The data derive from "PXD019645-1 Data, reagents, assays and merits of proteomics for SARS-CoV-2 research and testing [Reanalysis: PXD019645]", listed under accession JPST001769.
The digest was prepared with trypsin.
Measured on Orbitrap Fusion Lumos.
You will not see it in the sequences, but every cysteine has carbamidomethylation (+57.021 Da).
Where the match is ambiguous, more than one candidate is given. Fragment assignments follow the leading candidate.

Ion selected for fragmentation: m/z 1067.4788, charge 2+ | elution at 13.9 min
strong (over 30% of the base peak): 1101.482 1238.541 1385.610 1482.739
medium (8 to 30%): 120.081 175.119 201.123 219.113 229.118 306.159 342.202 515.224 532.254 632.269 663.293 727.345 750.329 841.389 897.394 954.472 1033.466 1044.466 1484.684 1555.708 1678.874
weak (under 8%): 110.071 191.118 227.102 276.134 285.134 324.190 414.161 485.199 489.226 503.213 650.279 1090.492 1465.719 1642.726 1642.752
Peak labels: 175.119 [y1] | 306.159 [y2] | 532.254 [y4] | 663.293 [y5] | 750.329 [y6] | 897.394 [y7] | 1044.466 [y8] | 1101.482 [y9] | 1238.541 [y10] | 1385.610 [y11] | 1484.684 [y12] | 1555.708 [y13] | 1642.752 [y14] | 219.113 [b2] | 276.134 [b3] | 650.279 [b7] | 1033.466 [b10] | 1090.492 [b11] | 515.224 [y4-NH3] | 632.269 [b7-H2O] | 191.118 [a2] | 227.102 [internal PE] | 285.134 [internal FH] | 489.226 [internal FHGF] | 110.071 [Imm-H] | 120.081 [Imm-F]
Peptide call: FAGSESAVFHGFFSMPEMR
Confidence: 99%
Formula: C97H136N24O27S2 | Monoisotopic mass: 2132.9448 Da | Precursor mass error: -0.8 ppm | Explained intensity: 74% | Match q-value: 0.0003